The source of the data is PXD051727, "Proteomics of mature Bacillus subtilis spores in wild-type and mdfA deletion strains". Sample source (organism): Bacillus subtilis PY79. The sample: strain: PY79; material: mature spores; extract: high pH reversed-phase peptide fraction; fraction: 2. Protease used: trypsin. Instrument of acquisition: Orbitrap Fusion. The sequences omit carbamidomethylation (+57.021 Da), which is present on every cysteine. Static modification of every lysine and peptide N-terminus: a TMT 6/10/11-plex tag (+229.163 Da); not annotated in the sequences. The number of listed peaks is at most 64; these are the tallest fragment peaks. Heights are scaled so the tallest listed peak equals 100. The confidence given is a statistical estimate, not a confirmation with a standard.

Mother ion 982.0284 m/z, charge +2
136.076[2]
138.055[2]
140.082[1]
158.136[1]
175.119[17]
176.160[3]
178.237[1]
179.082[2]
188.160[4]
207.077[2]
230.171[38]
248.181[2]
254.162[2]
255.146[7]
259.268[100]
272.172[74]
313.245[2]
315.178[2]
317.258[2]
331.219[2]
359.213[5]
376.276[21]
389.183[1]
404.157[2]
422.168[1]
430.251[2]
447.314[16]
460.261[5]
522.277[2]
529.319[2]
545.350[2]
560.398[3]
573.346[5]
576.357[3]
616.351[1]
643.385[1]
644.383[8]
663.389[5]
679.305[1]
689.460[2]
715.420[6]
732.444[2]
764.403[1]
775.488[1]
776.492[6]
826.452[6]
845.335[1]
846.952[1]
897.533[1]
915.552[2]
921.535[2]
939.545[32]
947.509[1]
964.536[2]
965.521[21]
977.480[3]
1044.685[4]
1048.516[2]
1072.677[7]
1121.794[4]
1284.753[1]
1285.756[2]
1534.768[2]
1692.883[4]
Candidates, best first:
1. ETLAAKPDEYDPR	0.99
Mods: only the fixed ones; Molecular formula: C81[13C]8H141N19[15N]2O28; Intensity explained: 40%; Cleavages seen: 9 of 12; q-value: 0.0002; Source protein: Probable fructose-bisphosphate aldolase (fbaA, P13243); Protein positions: 246-258; Species: Bacillus subtilis; Neutral mass: 1962.042 Da
Fragment assignments: 136.076 -> Imm-Y | 175.119 -> y1 | 230.171 -> tag ion | 254.162 -> y2-H2O | 255.146 -> y2-NH3 | 272.172 -> y2 | 331.219 -> a1 | 359.213 -> b1 | 460.261 -> b2 | 545.350 -> a3 | 573.346 -> b3 | 644.383 -> b4 | 679.305 -> y5 | 715.420 -> b5 | 1044.685 -> a6 | 1072.677 -> b6 | 1284.753 -> b8 | 1285.756 -> b8 13C